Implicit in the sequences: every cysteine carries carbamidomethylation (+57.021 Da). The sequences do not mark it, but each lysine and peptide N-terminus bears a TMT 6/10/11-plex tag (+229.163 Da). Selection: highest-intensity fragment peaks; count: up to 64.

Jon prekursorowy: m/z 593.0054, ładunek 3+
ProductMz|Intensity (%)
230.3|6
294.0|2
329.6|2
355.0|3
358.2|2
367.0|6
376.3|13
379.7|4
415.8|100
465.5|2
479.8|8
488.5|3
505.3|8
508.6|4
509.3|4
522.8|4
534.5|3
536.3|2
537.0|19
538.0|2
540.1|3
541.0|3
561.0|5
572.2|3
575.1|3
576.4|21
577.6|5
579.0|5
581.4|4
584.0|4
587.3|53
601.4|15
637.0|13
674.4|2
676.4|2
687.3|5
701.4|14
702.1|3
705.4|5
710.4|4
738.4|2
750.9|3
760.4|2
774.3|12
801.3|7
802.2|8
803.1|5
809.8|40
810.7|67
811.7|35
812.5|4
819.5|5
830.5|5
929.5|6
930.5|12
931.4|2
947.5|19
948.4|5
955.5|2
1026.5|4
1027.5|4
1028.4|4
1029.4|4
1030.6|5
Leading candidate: KAGDQNEAEK (99%)
Modifications: only the fixed ones; Theoretical neutral mass: 1775.9986 Da; Precursor error: -2.4 ppm; Share of listed intensity explained: 44%; Bonds covered: 6 of 9; Measured neutral mass: 1775.994 Da; Stretches of unproven order: K1-D4
Annotated peaks: 376.3 = y(1) | 415.8 = b(4)++ | 479.8 = b(5)++ | 505.3 = y(2) | 537.0 = b(6)++ | 576.4 = y(3) | 577.6 = y(3) 13C | 601.4 = b(7)++ | 637.0 = b(8)++ | 701.4 = b(9)++ | 705.4 = y(4) | 819.5 = y(5) | 830.5 = b(4) | 929.5 = y(6)-H2O | 930.5 = y(6)-NH3 | 931.4 = y(6)-NH3 13C | 947.5 = y(6) | 948.4 = y(6) 13C

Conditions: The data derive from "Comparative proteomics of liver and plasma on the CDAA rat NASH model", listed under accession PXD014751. The sample was obtained from Rattus norvegicus. The sample: strain: Han Wistar (RjHan:WI); time: 12 weeks on diet; diet: CDAA and CSAA animals mixed in one TMT plex. Protease: trypsin. Instrument: Orbitrap Fusion Lumos; fragmentation: CID. MS2 resolution: low (0.5 m/z tolerance).